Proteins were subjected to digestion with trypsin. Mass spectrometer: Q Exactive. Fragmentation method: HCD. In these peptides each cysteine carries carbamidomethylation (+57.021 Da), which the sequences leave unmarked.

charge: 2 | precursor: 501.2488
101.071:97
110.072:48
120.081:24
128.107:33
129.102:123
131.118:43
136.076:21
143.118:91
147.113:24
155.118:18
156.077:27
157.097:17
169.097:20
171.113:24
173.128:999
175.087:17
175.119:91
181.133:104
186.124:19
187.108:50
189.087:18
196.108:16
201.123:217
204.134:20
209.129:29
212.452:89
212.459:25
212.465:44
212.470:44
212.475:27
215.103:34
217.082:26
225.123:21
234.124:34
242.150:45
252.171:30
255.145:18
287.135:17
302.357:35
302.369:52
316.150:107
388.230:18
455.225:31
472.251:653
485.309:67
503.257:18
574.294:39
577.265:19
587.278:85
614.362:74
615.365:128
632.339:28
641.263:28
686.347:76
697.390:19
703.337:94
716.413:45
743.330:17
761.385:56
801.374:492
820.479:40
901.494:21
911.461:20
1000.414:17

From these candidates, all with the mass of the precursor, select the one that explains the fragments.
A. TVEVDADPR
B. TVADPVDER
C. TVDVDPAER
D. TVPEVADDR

TVDVDPAER, candidate C. For the b and y ions, the match counts are 4 for A, 3 for B, 7 for C and 3 for D.

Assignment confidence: almost certain, 99%
Ions assigned: 169.097 int(PA), 173.128 a2, 175.119 y1, 187.108 int(VD-CO), 201.123 b2, 215.103 int(VD), 287.135 y2-NH3, 316.150 b3, 455.225 y4-NH3, 472.251 y4, 587.278 y5, 686.347 y6, 801.374 y7